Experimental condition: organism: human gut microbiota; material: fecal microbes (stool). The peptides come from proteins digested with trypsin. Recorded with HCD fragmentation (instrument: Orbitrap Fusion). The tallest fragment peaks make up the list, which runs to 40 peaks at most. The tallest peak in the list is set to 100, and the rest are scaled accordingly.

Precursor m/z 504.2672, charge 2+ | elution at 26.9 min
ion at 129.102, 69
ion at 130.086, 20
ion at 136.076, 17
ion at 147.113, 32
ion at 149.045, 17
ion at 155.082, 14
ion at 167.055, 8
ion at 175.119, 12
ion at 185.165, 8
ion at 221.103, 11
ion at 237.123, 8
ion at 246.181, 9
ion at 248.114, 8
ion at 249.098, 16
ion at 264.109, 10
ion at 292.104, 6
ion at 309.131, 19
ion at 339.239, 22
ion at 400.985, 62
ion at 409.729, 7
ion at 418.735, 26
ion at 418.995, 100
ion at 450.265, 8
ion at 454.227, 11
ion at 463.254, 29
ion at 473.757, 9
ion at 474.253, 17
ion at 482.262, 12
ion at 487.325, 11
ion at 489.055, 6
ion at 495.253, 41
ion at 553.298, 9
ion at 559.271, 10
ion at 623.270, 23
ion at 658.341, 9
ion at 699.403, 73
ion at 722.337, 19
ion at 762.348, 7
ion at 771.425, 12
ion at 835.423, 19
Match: [Carbamyl]-QHPDIQVK
Probability correct: 0.85
Elemental formula: C43H70N14O14
Theoretical neutral mass: 1006.5196 Da
Precursor error: +0.3 ppm
Backbone bonds with an ion: 5 of 7
Measured neutral mass: 1006.520 Da
Residues the ladder does not order: P3-D4, I5-Q6
What each peak is:
ion at 129.102, 69 y(1)-H2O
ion at 130.086, 20 y(1)-NH3
ion at 136.076, 17 n/a
ion at 147.113, 32 y(1)
ion at 149.045, 17 n/a
ion at 155.082, 14 n/a
ion at 167.055, 8 n/a
ion at 175.119, 12 n/a
ion at 185.165, 8 n/a
ion at 221.103, 11 n/a
ion at 237.123, 8 n/a
ion at 246.181, 9 y(2)
ion at 248.114, 8 n/a
ion at 249.098, 16 n/a
ion at 264.109, 10 n/a
ion at 292.104, 6 b(2)-NH3
ion at 309.131, 19 b(2)
ion at 339.239, 22 n/a
ion at 400.985, 62 n/a
ion at 409.729, 7 y(7)-H2O(2+)
ion at 418.735, 26 y(7)(2+)
ion at 418.995, 100 n/a
ion at 450.265, 8 n/a
ion at 454.227, 11 internal PDIQ
ion at 463.254, 29 n/a
ion at 473.757, 9 n/a
ion at 474.253, 17 n/a
ion at 482.262, 12 n/a
ion at 487.325, 11 y(4)
ion at 489.055, 6 n/a
ion at 495.253, 41 n/a
ion at 553.298, 9 internal PDIQV
ion at 559.271, 10 n/a
ion at 623.270, 23 n/a
ion at 658.341, 9 n/a
ion at 699.403, 73 y(6)
ion at 722.337, 19 n/a
ion at 762.348, 7 b(6)
ion at 771.425, 12 n/a
ion at 835.423, 19 n/a